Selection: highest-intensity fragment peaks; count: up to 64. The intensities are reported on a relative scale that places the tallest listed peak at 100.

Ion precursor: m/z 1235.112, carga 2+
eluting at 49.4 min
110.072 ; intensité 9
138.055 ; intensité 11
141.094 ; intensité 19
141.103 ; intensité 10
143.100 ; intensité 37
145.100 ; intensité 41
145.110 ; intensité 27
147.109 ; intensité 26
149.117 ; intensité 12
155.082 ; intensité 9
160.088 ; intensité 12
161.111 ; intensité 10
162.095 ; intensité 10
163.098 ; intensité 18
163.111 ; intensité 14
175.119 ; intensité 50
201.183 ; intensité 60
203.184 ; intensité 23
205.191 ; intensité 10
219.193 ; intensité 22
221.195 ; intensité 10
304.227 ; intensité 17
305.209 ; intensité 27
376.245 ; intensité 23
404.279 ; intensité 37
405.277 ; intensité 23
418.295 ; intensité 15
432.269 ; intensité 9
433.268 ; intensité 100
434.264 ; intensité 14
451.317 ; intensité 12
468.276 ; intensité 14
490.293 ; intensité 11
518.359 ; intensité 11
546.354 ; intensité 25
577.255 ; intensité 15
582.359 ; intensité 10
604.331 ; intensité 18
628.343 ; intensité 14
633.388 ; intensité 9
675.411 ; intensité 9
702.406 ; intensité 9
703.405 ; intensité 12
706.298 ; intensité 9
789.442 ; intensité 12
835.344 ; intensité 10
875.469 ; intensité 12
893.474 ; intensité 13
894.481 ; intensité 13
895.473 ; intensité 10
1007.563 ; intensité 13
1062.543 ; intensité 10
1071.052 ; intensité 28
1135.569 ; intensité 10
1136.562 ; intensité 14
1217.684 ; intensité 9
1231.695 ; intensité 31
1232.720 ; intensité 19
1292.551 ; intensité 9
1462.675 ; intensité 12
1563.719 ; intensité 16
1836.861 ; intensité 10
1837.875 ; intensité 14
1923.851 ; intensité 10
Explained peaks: 433.268: b1 | 175.119: y1 | 546.354: b2 | 405.277: a1 | 1563.719: y13 | 577.255: y4 | 1837.875: y16 isotope | 1007.563: b7 | 703.405: b4-17 | 789.442: b5-18 | 1462.675: y12 | 518.359: a2 | 835.344: y6 | 1836.861: y16 | 1923.851: y17 | 1292.551: y10 | 633.388: b3 | 702.406: b4-18 | 706.298: y5
What it could be:
- (itraq8)-QLSSSVTGLTNIEEENC(cam)QR 99%
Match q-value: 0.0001
Organism: Homo sapiens

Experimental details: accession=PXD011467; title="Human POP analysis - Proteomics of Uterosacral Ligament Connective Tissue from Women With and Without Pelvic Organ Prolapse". Origin (species): Homo sapiens. Experimental condition: material: uterosacral ligament connective tissue. Enzymatic digestion was performed using trypsin. Tandem mass spectra were obtained on Q Exactive.